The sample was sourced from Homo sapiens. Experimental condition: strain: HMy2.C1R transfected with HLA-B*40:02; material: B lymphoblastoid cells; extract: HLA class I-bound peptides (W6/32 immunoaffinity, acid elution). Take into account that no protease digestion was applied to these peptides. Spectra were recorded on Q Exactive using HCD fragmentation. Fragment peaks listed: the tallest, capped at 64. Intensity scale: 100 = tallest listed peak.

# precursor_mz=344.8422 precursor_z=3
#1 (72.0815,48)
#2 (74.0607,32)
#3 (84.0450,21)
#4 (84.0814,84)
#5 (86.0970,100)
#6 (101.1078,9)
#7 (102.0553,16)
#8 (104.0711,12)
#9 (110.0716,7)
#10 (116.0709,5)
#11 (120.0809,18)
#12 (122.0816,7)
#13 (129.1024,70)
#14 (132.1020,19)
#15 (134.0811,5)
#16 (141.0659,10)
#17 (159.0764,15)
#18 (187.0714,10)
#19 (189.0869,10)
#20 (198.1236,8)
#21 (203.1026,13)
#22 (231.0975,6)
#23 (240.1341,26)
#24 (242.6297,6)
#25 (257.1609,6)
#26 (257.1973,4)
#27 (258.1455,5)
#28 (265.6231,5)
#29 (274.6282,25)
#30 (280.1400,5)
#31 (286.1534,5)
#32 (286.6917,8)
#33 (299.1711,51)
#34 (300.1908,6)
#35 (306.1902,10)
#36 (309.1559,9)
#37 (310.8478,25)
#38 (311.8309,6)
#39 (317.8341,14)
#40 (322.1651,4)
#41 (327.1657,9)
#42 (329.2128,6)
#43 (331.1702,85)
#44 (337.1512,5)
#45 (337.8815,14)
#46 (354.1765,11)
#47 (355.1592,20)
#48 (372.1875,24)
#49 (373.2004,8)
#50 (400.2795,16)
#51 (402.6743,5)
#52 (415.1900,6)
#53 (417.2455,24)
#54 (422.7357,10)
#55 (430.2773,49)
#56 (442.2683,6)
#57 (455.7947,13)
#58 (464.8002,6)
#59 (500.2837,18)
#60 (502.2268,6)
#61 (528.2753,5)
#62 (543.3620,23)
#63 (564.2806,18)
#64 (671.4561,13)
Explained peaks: 132.1020 y(1) +L, 417.2455 y(3) +RE, 564.2806 y(4) +M[Oxidation], 331.1702 y(5)++ +P, 258.1455 b(2) +KE, 372.1875 b(3) +N, 500.2837 y(4)-CH4SO, 299.1711 y(5)-CH4SO++, 322.1651 y(5)-H2O++, 240.1341 b(2)-H2O, 354.1765 b(3)-H2O, 355.1592 b(3)-NH3, 101.1078 a(1), 84.0450 immonium E-H2O, 84.0814 immonium K-NH3, 86.0970 immonium L/I, 102.0553 immonium E
Putative peptide: KENPM[Oxidation]REL 99%
Modified residues: oxidation on M5; Formula: C42H73N13O15S; Calculated monoisotopic mass: 1031.5070 Da; Explained intensity: 47%; Bond coverage: 5 of 7